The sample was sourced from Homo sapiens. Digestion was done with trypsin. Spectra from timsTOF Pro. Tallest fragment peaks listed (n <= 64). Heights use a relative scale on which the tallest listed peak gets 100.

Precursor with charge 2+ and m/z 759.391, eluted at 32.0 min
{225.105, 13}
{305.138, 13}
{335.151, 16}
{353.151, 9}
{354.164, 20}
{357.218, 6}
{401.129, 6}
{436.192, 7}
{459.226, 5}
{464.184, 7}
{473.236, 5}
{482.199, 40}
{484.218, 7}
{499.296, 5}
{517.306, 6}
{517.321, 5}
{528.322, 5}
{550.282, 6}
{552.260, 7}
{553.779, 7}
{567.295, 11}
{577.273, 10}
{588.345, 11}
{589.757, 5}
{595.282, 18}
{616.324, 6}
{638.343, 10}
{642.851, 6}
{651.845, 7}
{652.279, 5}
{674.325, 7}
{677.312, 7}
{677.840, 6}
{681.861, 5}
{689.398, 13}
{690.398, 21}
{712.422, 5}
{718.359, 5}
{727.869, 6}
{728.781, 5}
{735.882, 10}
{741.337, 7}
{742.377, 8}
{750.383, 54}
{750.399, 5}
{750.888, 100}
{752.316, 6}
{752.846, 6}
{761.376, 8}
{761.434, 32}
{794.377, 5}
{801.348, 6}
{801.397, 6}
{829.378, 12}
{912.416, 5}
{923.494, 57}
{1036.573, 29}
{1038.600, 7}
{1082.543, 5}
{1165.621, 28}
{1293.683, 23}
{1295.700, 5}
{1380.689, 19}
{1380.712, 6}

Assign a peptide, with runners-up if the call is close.
#1 HSQELYATATLQR, probability 99%

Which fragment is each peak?
517.306: y4, 588.345: y5, 689.398: y6, 923.494: y8, 1036.573: y9, 1165.621: y10, 1293.683: y11, 1380.712: y12, 353.151: b3, 482.199: b4, 595.282: b5, 829.378: b7, 499.296: y4-H2O, 638.343: y11-H2O++, 681.861: y12-H2O++, 335.151: b3-H2O, 464.184: b4-H2O, 577.273: b5-H2O, 912.416: b8-H2O, 750.383: parent-H2O++, 750.888: parent-NH3++

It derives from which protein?
Catenin delta-2 (CTNND2, Q9UQB3), residues 375 to 387.

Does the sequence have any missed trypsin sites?
No, none.

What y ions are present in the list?
y4, y5, y6, y8, y9, y10, y11 and y12.

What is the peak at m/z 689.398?
At m/z 689.398 the ion is y6, which denotes the last 6 residues (TATLQR), charge 1+.